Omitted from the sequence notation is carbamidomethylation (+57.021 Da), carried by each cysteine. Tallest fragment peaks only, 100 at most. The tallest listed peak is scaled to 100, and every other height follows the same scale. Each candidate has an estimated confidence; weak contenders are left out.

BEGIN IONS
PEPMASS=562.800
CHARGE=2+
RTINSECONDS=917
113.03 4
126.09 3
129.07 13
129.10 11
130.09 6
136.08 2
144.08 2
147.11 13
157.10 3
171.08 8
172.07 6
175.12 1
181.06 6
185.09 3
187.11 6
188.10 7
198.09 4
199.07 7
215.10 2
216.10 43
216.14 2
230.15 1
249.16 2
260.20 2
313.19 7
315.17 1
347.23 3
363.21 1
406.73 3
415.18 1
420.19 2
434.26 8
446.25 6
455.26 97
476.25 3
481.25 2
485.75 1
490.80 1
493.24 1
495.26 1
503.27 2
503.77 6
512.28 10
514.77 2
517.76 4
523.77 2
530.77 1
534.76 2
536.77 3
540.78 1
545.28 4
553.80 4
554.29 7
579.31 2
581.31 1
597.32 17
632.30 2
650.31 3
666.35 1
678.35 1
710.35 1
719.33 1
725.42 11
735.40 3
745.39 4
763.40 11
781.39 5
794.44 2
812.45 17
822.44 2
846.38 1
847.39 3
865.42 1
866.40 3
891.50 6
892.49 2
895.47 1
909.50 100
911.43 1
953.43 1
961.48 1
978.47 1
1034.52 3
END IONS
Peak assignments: 909.50 is y8 | 455.26 is y8++ | 216.10 is b2 | 812.45 is y7 | 597.32 is y5 | 147.11 is y1 | 129.10 is y1-H2O | 725.42 is y6 | 512.28 is y9++ | 434.26 is y4 | 554.29 is p-NH3++ | 199.07 is b2-NH3 | 313.19 is int. PSK | 188.10 is a2 | 891.50 is y8-H2O | 503.77 is y9-NH3++ | 446.25 is y8-H2O++ | 130.09 is y1-NH3 | 553.80 is p-H2O++ | 198.09 is b2-H2O | 185.09 is int. PS | 347.23 is y3 | 847.39 is b8-H2O | 406.73 is y7++ | 157.10 is int. PS-CO | 650.31 is int. PSKYSS | 476.25 is int. PSKY | 260.20 is y2 | 136.08 is imm. Y | 794.44 is y7-H2O | 503.27 is y9-H2O++ | 216.14 is int. SK | 363.21 is y6++
Shortlist: {"TNPSKYSSLK": "99%"}
Calculated monoisotopic mass: 1123.5873 Da | Share of listed intensity explained: 75% | Cleavages seen: 9 of 9 | Precursor neutral mass: 1123.585 Da | Stretches of unproven order: none

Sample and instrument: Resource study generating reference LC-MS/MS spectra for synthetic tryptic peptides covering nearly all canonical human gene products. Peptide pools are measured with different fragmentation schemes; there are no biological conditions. Recorded for this sample: run type: standard. Peptide fragmentation: HCD. Source: synthetic peptides.